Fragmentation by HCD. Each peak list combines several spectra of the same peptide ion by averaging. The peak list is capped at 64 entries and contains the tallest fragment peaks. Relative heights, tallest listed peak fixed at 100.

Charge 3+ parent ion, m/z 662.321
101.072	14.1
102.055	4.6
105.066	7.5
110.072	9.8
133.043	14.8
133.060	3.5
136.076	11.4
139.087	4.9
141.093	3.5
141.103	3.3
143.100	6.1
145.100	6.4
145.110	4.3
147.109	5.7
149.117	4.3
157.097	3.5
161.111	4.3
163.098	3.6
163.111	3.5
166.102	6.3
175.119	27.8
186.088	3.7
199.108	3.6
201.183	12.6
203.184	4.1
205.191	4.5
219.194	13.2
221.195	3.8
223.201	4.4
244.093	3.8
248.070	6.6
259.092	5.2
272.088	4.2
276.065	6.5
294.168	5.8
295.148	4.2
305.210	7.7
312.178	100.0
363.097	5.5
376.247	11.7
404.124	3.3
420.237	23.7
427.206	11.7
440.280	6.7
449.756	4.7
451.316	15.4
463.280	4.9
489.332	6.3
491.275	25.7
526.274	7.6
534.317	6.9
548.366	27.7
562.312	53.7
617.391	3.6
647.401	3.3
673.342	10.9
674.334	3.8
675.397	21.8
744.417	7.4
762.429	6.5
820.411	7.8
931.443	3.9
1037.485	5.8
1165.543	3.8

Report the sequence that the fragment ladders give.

The precursor sits at m/z 662.321 with charge 3+, so the neutral mass is 1983.941 Da.

Here is the y series, read from the C-terminus and starting from water plus a proton (19.018):
y1 175.119: +156.101 = R
y2 312.178: +137.059 = H
y3 427.206: +115.028 = maybe D
y4 526.274: +99.068 = V
y5 673.342: +147.068 = F
y6 820.411: +147.069 = F
From the last y ion to the intact peptide (MH+): 1164.54 = a gap (residues unknown)

b ions read from the N-terminal end; the starting point is a proton (1.007):
b1 420.237: +419.230 = D with the terminal +304.21
b2 491.275: +71.038 = A
b3 562.312: +71.037 = A
b4 675.397: +113.085 = L/I
b5 762.429: +87.032 = S
b? 1037.485: +275.056 = a gap (residues unknown)
b? 1165.543: +128.058 = Q

Reading, N- to C-terminus: (+304.21)-DAALS{275.056}QFFV{115.028}HR (unresolved stretches are given as masses). Read L as L or I.

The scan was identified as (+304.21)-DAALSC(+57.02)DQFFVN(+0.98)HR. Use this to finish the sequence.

275.056 = C(+57.02)D (calculated 275.058)
115.028 = N(+0.98) (calculated 115.027)
The peptide's calculated mass is 1983.942 Da.

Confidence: confident
Peak annotations: 312.18 (y2) | 562.31 (b3) | 175.12 (y1) | 491.28 (b2) | 420.24 (b1) | 675.40 (b4) | 133.04 (immonium C(cam)) | 101.07 (immonium Q) | 427.21 (y3) | 673.34 (y5) | 110.07 (immonium H) | 820.41 (y6) | 305.21 (tag ion) | 526.27 (y4) | 744.42 (b5-H2O) | 534.32 (a3) | 248.07 (internal SC(+57.02)) | 762.43 (b5) | 276.07 (internal C(+57.02)D) | 294.17 (y2-H2O) | 1037.49 (b7) | 363.10 (internal SC(+57.02)D) | 463.28 (a2) | 295.15 (y2-NH3) | 931.44 (y7-NH3) | 674.33 (y5 isotope) | 244.09 (internal DQ) | 1165.54 (b8) | 647.40 (a4) | 404.12 (internal C(+57.02)DQ)